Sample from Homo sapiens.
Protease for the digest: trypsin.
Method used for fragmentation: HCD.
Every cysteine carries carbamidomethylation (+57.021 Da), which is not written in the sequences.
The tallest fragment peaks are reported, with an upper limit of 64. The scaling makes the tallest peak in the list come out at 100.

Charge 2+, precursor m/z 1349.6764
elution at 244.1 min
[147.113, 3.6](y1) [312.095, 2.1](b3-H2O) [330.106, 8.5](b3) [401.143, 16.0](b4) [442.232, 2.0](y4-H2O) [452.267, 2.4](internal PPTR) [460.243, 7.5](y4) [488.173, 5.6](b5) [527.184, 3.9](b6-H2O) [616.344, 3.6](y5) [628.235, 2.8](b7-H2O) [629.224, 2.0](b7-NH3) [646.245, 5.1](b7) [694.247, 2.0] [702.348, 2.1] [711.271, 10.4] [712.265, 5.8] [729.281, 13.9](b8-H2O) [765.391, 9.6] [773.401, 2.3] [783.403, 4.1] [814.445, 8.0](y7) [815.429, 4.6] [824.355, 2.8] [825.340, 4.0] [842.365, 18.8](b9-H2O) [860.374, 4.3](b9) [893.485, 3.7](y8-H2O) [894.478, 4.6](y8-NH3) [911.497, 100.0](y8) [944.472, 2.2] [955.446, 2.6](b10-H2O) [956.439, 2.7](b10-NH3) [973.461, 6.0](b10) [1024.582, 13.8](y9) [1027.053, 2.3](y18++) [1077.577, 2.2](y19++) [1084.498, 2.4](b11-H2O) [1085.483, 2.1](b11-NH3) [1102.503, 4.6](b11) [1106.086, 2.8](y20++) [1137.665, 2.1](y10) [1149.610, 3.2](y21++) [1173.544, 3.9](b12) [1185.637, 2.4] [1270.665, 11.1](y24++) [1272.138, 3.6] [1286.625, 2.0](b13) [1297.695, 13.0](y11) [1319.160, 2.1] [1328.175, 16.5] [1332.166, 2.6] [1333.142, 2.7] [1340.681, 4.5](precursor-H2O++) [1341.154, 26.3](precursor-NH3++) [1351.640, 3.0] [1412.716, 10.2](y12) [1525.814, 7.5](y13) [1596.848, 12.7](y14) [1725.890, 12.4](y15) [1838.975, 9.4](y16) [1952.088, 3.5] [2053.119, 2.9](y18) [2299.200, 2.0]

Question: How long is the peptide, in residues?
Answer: Residues: 25.

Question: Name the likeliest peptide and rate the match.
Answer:
1) [+43.0058]-DGNASGTTLLEALDCILPPTRPTDK: 0.99